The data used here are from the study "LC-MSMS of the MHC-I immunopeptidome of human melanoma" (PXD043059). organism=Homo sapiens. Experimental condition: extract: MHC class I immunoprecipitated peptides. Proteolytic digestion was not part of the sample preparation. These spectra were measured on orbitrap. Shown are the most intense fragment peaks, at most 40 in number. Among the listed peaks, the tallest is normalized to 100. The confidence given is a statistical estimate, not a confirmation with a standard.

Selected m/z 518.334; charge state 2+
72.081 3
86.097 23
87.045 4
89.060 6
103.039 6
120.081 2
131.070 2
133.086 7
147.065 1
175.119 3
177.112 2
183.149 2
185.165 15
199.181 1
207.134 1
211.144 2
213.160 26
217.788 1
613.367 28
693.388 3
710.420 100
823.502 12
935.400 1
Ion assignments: {"175.119": "y1 +R", "613.367": "y5", "710.420": "y6 +P", "823.502": "y7 +I", "213.160": "b2 +LV", "693.388": "y6-NH3", "185.165": "a2", "183.149": "internal IP-CO", "211.144": "internal IP", "72.081": "Imm-V", "86.097": "Imm-L/I"}
Sequence: LVIPPVLER
Match confidence: probable
Other contenders: none close
Elemental formula: C49H86N12O12
Share of listed intensity explained: 86%
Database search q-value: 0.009
Protein: Proteasome activator complex subunit 4 (PSME4, Q14997)
Species: Homo sapiens
Order not fixed by the main ion series: L1-V2, P5-E8